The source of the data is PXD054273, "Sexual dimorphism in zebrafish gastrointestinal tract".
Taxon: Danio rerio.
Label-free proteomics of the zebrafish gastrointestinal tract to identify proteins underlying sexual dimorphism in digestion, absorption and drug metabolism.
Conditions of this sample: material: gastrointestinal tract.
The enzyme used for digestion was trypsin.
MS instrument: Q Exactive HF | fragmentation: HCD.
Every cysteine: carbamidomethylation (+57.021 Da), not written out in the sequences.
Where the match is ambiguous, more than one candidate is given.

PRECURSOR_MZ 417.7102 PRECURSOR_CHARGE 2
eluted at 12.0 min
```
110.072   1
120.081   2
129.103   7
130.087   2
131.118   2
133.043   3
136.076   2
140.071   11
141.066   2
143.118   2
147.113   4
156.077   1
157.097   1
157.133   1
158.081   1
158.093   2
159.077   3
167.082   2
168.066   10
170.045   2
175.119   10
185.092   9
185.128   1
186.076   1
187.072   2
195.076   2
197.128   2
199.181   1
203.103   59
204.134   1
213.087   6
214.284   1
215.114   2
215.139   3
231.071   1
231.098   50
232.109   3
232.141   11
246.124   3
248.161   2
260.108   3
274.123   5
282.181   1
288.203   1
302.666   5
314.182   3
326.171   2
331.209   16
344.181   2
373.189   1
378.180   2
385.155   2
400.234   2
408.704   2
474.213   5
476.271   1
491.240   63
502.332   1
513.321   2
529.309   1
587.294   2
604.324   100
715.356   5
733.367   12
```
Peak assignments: y1 at 175.119; y2 at 232.141; y3 at 331.209; y4 at 491.240; y4^2 at 246.124; y5 at 604.324; y5^2 at 302.666; y6 at 733.367; b2 at 231.098; b3 at 344.181; y1-NH3 at 158.093; y2-NH3 at 215.114; y3-NH3 at 314.182; y4-NH3 at 474.213; y5-NH3 at 587.294; y6-H2O at 715.356; b2-H2O at 213.087; b3-H2O at 326.171; a2 at 203.103; prec-H2O^2 at 408.704; int(VG-CO) at 129.103; int(VG) at 157.097; int(CV) at 260.108; int(IC) at 274.123; int(ICV) at 373.189; Imm-C(cam) at 133.043
What it could be:
- TEICVGR (very high)
Mods: only the fixed ones; Chemical formula: C33H59N11O12S; Monoisotopic mass: 833.4065 Da; Share of listed intensity explained: 80%; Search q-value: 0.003; Protein: Long-chain specific acyl-CoA dehydrogenase, mitochondrial (acadl, Q7ZYX3); Residues: 351-357; Measured neutral mass: 833.406 Da